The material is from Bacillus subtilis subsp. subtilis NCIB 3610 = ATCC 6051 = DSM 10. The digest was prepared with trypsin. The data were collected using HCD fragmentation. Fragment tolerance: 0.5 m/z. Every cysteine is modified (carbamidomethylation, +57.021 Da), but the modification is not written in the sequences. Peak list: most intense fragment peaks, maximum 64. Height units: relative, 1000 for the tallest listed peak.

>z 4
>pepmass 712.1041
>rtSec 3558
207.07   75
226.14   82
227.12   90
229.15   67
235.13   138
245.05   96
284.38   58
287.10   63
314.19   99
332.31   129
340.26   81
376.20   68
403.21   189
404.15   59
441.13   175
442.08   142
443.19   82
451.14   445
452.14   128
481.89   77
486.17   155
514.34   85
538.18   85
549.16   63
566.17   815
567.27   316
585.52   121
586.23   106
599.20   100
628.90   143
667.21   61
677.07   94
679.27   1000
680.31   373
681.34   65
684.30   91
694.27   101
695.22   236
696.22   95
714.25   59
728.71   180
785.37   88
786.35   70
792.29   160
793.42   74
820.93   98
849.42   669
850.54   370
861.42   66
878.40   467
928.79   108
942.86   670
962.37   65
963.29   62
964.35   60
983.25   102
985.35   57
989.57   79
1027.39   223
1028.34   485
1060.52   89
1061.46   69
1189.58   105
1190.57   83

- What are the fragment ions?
  y3++ 226.14
y2-NH3 287.10
y5++ 340.26
b4 403.21
b4 isotope 404.15
y3 451.14
y3 isotope 452.14
y8++ 481.89
b12+++ 486.17
a5 538.18
y4 or b5 566.17
b16+++ 628.90
a6 667.21
y5 679.27
y5 isotope 680.31
b6 695.22
b6 isotope 696.22
b12++ 728.71
b13++ 785.37
b7 or y6 792.29
y7 849.42
y7 isotope 850.54
b15++ 878.40
b16++ 942.86
y8 962.37
b18++ or y17++ 1027.39

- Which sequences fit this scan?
  PSFAYEPKPHWDIADELGILDFER
Estimated confidence: confident
Other candidates: none

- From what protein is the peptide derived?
  Serine--tRNA ligase (serS, P37464), residues 131 to 154.

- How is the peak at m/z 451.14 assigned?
  It is y3 at m/z 451.14: the last 3 residues (FER), charge 1+.

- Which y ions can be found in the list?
  y3, y5, y7 and y8.

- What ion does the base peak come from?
  Assignment for m/z 679.27: y5, i.e. the last 5 residues (LDFER), charge 1+.